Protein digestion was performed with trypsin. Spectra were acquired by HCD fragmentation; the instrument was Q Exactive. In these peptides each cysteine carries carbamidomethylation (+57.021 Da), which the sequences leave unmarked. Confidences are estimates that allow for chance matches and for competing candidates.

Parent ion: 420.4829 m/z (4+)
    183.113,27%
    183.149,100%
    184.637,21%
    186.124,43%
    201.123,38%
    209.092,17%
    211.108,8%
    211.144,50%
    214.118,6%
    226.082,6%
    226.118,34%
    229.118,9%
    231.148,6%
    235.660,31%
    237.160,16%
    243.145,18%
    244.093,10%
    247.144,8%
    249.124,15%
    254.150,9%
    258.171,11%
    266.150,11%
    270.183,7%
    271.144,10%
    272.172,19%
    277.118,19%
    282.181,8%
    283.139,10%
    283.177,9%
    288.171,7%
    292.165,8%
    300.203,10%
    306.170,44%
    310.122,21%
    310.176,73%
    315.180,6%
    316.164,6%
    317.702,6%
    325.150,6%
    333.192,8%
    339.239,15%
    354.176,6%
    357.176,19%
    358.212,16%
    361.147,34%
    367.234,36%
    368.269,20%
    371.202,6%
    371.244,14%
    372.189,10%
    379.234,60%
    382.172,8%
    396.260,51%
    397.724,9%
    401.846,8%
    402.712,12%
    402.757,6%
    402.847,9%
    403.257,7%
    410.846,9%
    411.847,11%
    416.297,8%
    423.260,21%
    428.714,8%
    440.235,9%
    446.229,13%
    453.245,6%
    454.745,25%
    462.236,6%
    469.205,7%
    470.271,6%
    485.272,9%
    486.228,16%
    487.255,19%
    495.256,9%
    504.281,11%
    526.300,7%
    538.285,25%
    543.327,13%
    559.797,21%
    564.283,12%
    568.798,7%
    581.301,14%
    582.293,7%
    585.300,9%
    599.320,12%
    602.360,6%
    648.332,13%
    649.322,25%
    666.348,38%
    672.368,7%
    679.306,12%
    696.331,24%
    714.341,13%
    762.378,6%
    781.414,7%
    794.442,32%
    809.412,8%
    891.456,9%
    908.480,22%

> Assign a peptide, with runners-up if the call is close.
GKPIFEVNKQDIYK
Assignment confidence: confident

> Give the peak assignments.
y2 (310.176), b4-NH3 (379.234), b4 (396.260), b2 (186.124), y5 (666.348), y6 (794.442), y7 2+ (454.745), y5-NH3 (649.322), y4 (538.285), y7 (908.480), y3 (423.260), y9-H2O 2+ (559.797), internal PIFE (487.255), internal QDI (357.176), b5 2+ (272.172), internal PIF (358.212), internal NKQD (486.228), internal KPI (339.239), y5-H2O (648.332), y7-NH3 2+ (446.229), b5 (543.327), y8 2+ (504.281), b3-NH3 (266.150), internal KQD (372.189), b3 (283.177), y7-NH3 (891.456), internal KQDI (485.272), y6 2+ (397.724), y2-H2O (292.165), y9 2+ (568.798), b6 (672.368), b5-NH3 (526.300), internal VNKQ (470.271), internal NKQ (371.202)

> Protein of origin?
SCY1-like protein 2 (SCYL2, Q6P3W7), residues 263 to 276.

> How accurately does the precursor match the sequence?
Referenced to the computed m/z of 420.4845, the error is -3.9 ppm.

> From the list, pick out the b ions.
b2, b3, b4, b5 and b6.